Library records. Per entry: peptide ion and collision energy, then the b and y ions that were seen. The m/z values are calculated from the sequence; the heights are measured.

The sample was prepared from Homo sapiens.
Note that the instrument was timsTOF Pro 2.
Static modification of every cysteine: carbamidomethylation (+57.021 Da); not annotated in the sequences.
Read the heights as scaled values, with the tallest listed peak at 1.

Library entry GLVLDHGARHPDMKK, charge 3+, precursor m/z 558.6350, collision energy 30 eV
[
270.181 | 0.07 b3
406.248 | 0.44 y3
521.275 | 0.15 y4
588.806 | 0.40 y10++
618.328 | 0.46 y5
634.828 | 0.46 b12++
646.320 | 1.00 y11++
702.862 | 0.50 y12++
752.396 | 0.22 y13++
755.387 | 0.34 y6
1039.547 | 0.42 y9
]

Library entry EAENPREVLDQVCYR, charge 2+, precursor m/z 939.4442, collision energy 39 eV
[
338.182 | 1.00 y2
597.281 | 0.51 y4
725.340 | 0.59 y5
925.437 | 0.27 b8
1038.521 | 0.90 b9
1153.548 | 0.95 b10
1380.675 | 0.90 b12
]

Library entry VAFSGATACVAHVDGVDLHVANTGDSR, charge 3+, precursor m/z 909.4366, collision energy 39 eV
[
262.151 | 0.77 y2
318.181 | 0.23 b3
405.213 | 0.23 b4
434.199 | 0.62 y4
462.235 | 0.31 b5
478.731 | 0.41 y9++
533.272 | 0.38 b6
535.247 | 0.27 y5
535.273 | 0.97 y10++
592.786 | 0.76 y11++
634.320 | 0.10 b7
642.321 | 0.38 y12++
649.290 | 0.29 y6
670.831 | 0.28 y13++
705.357 | 0.36 b8
720.327 | 1.00 y7
728.345 | 0.11 y14++
777.879 | 0.37 y15++
819.396 | 0.28 y8
829.386 | 0.39 b17++
846.408 | 0.33 y16++
865.387 | 0.23 b9
881.927 | 0.26 y17++
885.928 | 0.90 b18++
931.461 | 0.76 y18++
954.457 | 0.43 b19++
956.454 | 0.23 y9
1003.991 | 0.48 b20++
1011.477 | 0.38 y19++
1039.510 | 0.40 b21++
1046.995 | 0.20 y20++
1069.538 | 0.56 y10
1096.531 | 0.10 b22++
1097.519 | 0.39 y21++
1133.037 | 0.19 y22++
1161.548 | 0.26 y23++
1172.552 | 0.10 b12
1184.565 | 0.38 y11
1205.064 | 0.58 y24++
1233.079 | 0.75 b25++
1278.598 | 0.41 y25++
1314.117 | 0.43 y26++
1340.655 | 0.10 y13
1386.647 | 0.34 b14
1443.669 | 0.48 b15
1455.682 | 0.10 y14
1554.751 | 0.10 y15
1691.810 | 0.11 y16
]